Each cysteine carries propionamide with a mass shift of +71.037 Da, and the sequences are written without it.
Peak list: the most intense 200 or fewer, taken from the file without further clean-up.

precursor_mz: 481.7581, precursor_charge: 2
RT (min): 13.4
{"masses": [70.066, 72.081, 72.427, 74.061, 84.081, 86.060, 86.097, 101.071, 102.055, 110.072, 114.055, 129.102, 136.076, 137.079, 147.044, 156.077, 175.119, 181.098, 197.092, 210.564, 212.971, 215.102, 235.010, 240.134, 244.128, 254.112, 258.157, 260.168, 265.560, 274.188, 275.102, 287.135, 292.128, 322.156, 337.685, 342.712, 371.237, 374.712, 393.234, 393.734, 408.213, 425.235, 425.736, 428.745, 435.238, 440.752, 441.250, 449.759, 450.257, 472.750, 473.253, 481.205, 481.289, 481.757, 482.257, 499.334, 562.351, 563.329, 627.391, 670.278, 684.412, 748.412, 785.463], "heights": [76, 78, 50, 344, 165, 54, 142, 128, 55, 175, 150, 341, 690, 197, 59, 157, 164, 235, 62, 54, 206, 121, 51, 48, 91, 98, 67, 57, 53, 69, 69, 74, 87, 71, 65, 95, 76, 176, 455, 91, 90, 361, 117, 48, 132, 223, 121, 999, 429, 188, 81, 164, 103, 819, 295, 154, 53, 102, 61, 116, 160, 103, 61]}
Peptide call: (ac)-ATGQKLM(ox)R
Est. probability: 0.99
Modified residues: acetylation on the N-terminus and oxidation on M7
Formula: C39H71N13O13S
Theoretical neutral mass: 961.5015 Da
Error: +0.2 ppm
Intensity explained: 64%
Bonds covered: 6 of 7
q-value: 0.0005
Protein: Zeta-crystallin (CRYZ, O97764)
Location: 2-9
Measured neutral mass: 961.502 Da
Fragment annotation:
immonium T	74.061
immonium K-NH3	84.081
a1	86.060
immonium L/I	86.097
immonium Q	101.071
b1	114.055
y1	175.119
b2-H2O	197.092
b2	215.102
a3	244.128
b3-H2O	254.112
y2-CH4SO	258.157
internal-TGQ	287.135
y2	322.156
y5-NH3^2	337.685
y6-CH4SO^2	342.712
y3-CH4SO	371.237
y6^2	374.712
y7-CH4SO^2	393.234
y7-CH4SO^2+i	393.734
y7^2	425.235
y7^2+i	425.736
y3	435.238
precursor-CH4SO^2	449.759
precursor-CH4SO^2+i	450.257
precursor-H2O^2	472.750
precursor-H2O^2+i	473.253
precursor^2	481.757
precursor^2+i	482.257
y4-CH4SO	499.334
y4	563.329
y5-CH4SO	627.391
y6-CH4SO	684.412
y6	748.412
y7-CH4SO	785.463

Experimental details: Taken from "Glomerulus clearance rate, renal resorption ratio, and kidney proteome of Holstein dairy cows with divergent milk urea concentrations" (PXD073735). The origin of the sample is Bos taurus. Conditions of this sample: strain: German Holstein; material: kidney cortex and medulla; medium: total mixed ration, 15% crude protein. Protease: trypsin. The spectra were recorded on Q Exactive HF.